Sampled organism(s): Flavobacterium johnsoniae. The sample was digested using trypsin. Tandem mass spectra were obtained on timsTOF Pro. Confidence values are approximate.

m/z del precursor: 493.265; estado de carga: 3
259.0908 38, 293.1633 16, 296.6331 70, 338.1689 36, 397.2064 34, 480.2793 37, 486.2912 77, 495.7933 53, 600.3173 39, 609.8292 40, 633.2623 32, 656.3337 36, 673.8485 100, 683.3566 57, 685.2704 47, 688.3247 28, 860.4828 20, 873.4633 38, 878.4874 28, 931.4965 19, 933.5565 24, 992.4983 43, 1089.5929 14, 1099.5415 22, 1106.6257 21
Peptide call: IEEEVYKTPIEK - 90%
Share of listed intensity explained: 35% | Residues the ladder does not order: I1-E3, E4-V5, Y6-T8, P9-K12
Fragment matches:
259.0908 38 [?], 293.1633 16 [?], 296.6331 70 [?], 338.1689 36 [?], 397.2064 34 [?], 480.2793 37 [y8-18^2], 486.2912 77 [y4], 495.7933 53 [?], 600.3173 39 [?], 609.8292 40 [?], 633.2623 32 [?], 656.3337 36 [?], 673.8485 100 [y11-18^2], 683.3566 57 [?], 685.2704 47 [?], 688.3247 28 [?], 860.4828 20 [y7-18], 873.4633 38 [?], 878.4874 28 [y7], 931.4965 19 [?], 933.5565 24 [?], 992.4983 43 [b8], 1089.5929 14 [y9-17], 1099.5415 22 [?], 1106.6257 21 [y9]